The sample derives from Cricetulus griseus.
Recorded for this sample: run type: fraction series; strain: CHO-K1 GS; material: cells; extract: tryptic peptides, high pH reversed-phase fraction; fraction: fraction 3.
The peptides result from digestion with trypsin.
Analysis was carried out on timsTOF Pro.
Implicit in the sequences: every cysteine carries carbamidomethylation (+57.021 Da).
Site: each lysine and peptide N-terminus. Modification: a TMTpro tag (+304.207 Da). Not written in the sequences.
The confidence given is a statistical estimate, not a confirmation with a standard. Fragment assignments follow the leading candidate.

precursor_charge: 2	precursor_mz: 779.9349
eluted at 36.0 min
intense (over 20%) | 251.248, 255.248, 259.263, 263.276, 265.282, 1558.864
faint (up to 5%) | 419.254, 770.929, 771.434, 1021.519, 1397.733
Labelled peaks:
  419.25 b1 +N
  1021.52 b8
  770.93 parent-H2O++
  771.43 parent-NH3++
  1558.86 parent
Matches:
  NQTGGSTASK, 0.60
  another sequence or form, 0.40